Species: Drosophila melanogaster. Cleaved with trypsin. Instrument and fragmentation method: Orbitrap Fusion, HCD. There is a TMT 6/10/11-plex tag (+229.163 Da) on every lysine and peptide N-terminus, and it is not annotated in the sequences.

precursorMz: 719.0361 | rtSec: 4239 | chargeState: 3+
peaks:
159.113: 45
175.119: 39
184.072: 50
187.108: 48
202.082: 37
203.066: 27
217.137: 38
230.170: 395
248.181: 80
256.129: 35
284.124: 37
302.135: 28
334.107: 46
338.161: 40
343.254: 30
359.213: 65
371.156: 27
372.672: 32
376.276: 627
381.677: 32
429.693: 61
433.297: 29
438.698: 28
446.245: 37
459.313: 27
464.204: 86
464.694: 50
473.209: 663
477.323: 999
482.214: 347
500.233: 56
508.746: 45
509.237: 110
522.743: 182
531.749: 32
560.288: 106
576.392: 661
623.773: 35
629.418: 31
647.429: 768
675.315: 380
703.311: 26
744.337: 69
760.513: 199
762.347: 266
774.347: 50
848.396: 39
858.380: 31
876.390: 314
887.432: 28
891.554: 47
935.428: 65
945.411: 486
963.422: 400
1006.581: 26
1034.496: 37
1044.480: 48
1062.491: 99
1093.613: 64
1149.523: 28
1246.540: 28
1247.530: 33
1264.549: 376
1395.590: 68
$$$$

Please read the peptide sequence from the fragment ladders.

The precursor appears at m/z 719.0361 with charge 3+; its neutral mass is 2154.086 Da.

Start at 19.018 (water plus a proton) and follow the y series from the C-terminus:
y1 376.276: +357.258 = K(+229.16)
y2 477.323: +101.047 = T
y3 576.392: +99.069 = V
y4 647.429: +71.037 = A
y5 760.513: +113.084 = L/I
y6 891.554: +131.041 = M
y7 1006.581: +115.027 = D
y8 1093.613: +87.032 = S
Intact peptide (MH+) less the final y ion: 1061.48 = an unassigned stretch

b ladder from the N-terminus, baseline proton = 1.007:
b1 359.213: +358.206 = E with the terminal +229.16
b2 446.245: +87.032 = S
b3 560.288: +114.043 = N
b4 675.315: +115.027 = D
b5 762.347: +87.032 = S
b6 876.390: +114.043 = N
b7 963.422: +87.032 = S
b8 1062.491: +99.069 = V
b9 1149.523: +87.032 = S
b10 1264.549: +115.026 = D
b11 1395.590: +131.041 = M

The matched sequence, ESNDSNSVSDMLAVTK, has a theoretical mass of 2154.088 Da. These steps cannot tell L from I.

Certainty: 99%
Labelled peaks: int(SV-CO) (159.113), int(SN-H2O) (184.072), int(SV) (187.108), int(SN) (202.082), int(DS) (203.066), whole tag (230.170), int(VSD-H2O) (284.124), int(VSD) (302.135), int(SDM) (334.107), b1 (359.213), y1 (376.276), b2 (446.245), y2-H2O (459.313), y2 (477.323), b3 (560.288), y3 (576.392), y4-H2O (629.418), y4 (647.429), b4 (675.315), b5-H2O (744.337), y5 (760.513), b5 (762.347), a6 (848.396), b6-H2O (858.380), b6 (876.390), y6 (891.554), a7 (935.428), b7-H2O (945.411), b7 (963.422), y7 (1006.581), a8 (1034.496), b8-H2O (1044.480), b8 (1062.491), y8 (1093.613), b9 (1149.523), b10-H2O (1246.540), b10-NH3 (1247.530), b10 (1264.549), b11 (1395.590)